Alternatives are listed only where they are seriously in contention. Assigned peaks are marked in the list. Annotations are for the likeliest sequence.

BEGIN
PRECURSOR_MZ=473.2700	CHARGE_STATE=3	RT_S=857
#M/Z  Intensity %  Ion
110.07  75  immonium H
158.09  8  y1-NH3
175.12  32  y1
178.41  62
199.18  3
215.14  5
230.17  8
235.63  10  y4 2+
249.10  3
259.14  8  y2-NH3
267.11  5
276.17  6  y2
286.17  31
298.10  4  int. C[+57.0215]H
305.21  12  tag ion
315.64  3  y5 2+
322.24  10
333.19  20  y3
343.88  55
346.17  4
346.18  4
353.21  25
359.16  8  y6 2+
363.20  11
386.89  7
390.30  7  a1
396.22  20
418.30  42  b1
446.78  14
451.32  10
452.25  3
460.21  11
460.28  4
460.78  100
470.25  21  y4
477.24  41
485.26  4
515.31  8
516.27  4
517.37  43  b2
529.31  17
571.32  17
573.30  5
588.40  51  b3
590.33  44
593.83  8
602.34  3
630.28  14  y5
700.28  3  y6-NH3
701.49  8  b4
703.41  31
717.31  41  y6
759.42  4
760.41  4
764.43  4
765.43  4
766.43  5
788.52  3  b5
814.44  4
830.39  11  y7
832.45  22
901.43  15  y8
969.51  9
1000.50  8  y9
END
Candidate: [+304.2071]-LVALSC[+57.0215]HGTR, probability 99%
Mods: a TMTpro tag on the N-terminus and carbamidomethylation on C6
Precursor error: +3.5 ppm
Protein's organism: Homo sapiens
Measured neutral mass: 1416.788 Da
Order not fixed by the main ion series: none

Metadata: Species of origin: Homo sapiens. The proteins underwent trypsin digestion. Note that the data were acquired on Orbitrap Fusion Lumos with HCD fragmentation.